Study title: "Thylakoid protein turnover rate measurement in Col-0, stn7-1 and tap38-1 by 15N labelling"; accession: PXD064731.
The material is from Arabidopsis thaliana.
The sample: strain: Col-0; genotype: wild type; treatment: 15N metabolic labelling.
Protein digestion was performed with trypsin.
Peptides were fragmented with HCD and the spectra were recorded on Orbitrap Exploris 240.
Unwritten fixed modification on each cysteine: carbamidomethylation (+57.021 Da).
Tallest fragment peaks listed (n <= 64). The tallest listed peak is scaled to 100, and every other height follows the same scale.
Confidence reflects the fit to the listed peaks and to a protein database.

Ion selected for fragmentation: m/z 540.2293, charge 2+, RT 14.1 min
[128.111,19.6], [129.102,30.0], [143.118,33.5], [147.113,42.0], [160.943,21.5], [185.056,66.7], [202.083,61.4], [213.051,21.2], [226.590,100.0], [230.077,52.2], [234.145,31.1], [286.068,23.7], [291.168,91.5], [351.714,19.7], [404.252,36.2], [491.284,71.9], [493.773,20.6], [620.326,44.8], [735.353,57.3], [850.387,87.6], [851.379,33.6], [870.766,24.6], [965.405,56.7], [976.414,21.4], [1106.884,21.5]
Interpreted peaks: y1 +K = 147.113 | y2 +S = 234.145 | y3 +G = 291.168 | y4 +L = 404.252 | y5 +S = 491.284 | y6 +E = 620.326 | y7 +D = 735.353 | y8 +D = 850.387 | y9 +D = 965.405 | b2 +ND = 230.077 | y1-H2O = 129.102 | b2-NH3 = 213.051 | a2 = 202.083
Likeliest peptide: NDDDESLGSK - near certain
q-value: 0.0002